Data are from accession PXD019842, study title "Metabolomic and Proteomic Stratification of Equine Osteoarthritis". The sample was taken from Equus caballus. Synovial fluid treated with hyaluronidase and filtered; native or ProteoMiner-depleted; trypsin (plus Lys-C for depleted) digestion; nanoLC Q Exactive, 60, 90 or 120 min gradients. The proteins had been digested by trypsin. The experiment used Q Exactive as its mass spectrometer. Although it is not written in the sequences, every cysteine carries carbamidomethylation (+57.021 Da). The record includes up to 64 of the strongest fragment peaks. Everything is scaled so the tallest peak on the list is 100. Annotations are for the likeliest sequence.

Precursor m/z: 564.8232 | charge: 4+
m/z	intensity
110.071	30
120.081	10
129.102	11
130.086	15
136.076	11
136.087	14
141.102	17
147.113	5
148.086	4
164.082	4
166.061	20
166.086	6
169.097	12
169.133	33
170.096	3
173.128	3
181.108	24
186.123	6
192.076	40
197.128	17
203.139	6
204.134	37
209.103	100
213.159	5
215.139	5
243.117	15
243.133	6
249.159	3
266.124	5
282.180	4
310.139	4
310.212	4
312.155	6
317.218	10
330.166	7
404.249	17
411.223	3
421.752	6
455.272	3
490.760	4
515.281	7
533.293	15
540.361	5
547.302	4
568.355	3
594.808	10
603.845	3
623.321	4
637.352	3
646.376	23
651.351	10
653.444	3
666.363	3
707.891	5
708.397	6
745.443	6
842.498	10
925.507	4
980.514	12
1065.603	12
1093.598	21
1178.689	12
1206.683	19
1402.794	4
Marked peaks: no assignments
Best match: not identified